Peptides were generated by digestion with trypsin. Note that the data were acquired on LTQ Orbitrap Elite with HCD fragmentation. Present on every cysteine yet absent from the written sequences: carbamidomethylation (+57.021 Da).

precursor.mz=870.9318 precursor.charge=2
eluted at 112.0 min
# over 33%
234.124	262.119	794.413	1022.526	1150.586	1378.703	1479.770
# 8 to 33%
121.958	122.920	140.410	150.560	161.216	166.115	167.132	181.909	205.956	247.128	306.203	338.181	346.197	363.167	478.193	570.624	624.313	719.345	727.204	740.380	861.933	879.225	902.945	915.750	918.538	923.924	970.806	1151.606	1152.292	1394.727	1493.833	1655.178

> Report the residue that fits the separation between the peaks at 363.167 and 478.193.
It works out to 115.026, which fits aspartate (D) (residue mass 115.027).

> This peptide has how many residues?
Peptide length = 14 residues.

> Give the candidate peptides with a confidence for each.
NFTDIQK(succ)GLNTAYR
Conf.: 99%

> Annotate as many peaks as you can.
a2 234.124
b2 262.119
y2 338.181
b3 363.167
b4 478.193
y5 624.313
b6 719.345
y12^2 740.380
y7 794.413
prec-H2O^2 861.933
y8 1022.526
y9 1150.586
y11 1378.703
y12 1479.770

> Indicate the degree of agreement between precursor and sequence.
We calculate m/z 870.9312, so the error is +0.7 ppm.

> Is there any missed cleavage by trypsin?
None present.